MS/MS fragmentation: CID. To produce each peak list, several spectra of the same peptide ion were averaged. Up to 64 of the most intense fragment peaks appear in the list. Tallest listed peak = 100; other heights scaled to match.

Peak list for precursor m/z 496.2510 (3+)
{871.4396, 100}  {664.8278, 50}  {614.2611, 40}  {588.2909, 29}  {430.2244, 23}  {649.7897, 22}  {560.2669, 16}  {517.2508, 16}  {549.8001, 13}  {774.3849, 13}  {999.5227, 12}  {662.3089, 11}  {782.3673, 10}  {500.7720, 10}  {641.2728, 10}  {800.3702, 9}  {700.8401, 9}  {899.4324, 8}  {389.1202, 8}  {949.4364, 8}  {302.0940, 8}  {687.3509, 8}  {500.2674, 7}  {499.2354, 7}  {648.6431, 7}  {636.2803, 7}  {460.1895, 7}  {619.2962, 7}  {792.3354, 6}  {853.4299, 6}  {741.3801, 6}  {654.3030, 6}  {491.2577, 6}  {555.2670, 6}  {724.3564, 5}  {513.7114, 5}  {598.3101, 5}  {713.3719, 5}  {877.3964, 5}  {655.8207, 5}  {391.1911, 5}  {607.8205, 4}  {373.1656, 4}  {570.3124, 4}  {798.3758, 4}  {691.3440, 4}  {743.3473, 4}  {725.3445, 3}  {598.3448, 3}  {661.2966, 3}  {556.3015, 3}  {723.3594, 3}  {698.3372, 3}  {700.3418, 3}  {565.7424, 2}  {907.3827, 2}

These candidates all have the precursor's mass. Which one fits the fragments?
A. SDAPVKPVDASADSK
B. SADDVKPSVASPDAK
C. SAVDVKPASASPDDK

SADDVKPSVASPDAK, labeled B. Matched b and y ions stand at 2 for A, 14 for B and 3 for C.

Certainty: 99%
Peaks accounted for: 430.2244: y4, 517.2508: y5 +S, 588.2909: y6 +A, 687.3509: y7 +V, 774.3849: y8 +S, 871.4396: y9 +P, 999.5227: y10 +K, 500.2674: y10++, 549.8001: y11++ +V, 664.8278: y13++ +DD, 700.3418: y14++ +A, 389.1202: b4, 800.3702: b8, 899.4324: b9 +V, 499.2354: y5-H2O, 853.4299: y9-H2O, 491.2577: y10-H2O++, 598.3101: y12-H2O++, 655.8207: y13-H2O++, 691.3440: y14-H2O++, 782.3673: b8-H2O, 662.3089: b14-NH3++, 302.0940: internal ADD